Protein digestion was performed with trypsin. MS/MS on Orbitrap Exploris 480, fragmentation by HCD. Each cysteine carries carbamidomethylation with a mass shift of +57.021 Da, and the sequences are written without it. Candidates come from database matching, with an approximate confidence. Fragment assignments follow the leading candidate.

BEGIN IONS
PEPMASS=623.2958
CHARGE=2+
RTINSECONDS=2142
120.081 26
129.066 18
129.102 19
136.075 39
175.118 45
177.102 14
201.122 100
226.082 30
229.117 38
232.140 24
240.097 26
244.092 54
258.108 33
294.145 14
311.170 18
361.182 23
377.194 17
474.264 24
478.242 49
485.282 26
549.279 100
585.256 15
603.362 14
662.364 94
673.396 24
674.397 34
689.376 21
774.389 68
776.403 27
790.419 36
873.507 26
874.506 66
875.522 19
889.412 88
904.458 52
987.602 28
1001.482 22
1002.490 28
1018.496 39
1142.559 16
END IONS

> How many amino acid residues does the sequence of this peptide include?
It has 11 residues.

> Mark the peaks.
175.12,y1
226.08,b2-H2O
232.14,y2
244.09,b2
361.18,y3
474.26,y4
774.39,y7
889.41,y8
1002.49,y9

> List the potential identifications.
ENIDGGWIEGR (high)

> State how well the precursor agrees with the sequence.
Calc. m/z 623.2966, error -1.2 ppm.

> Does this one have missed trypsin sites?
None were missed.

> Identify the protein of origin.
Sorting nexin lst-4 (lst-4, Q8I4E2), residues 32 to 42.